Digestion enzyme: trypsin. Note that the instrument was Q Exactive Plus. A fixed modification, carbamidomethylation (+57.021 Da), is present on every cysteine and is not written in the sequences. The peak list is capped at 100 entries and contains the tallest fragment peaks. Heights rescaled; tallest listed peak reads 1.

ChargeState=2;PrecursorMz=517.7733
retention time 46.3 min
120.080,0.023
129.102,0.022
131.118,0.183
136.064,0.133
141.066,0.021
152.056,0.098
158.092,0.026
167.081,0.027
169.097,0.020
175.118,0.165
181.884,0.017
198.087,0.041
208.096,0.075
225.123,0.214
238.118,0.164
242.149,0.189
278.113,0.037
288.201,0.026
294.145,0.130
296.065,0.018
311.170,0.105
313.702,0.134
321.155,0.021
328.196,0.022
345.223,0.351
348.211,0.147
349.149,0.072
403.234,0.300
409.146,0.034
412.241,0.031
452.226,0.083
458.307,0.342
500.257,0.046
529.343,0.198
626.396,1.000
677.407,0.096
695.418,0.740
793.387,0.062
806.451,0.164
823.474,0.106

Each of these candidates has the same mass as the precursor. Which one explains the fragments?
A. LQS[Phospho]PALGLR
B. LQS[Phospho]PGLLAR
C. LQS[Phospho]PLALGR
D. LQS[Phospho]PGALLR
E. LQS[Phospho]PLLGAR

A
The matched b and y ions number 10 for A, 7 for B, 8 for C, 8 for D and 7 for E.

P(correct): 99%
Interpreted peaks: 158.092 [y1-NH3] | 169.097 [internal PA] | 175.118 [y1] | 225.123 [b2-NH3] | 242.149 [b2] | 288.201 [y2] | 296.065 [internal QS[Phospho]] | 311.170 [b3-H3PO4] | 313.702 [y6++] | 328.196 [y3-NH3] | 345.223 [y3] | 348.211 [y7-H3PO4++] | 409.146 [b3] | 412.241 [y8-H3PO4++] | 452.226 [y8-H2O++] | 458.307 [y4] | 529.343 [y5] | 626.396 [y6] | 695.418 [y7-H3PO4] | 793.387 [y7] | 823.474 [y8-H3PO4]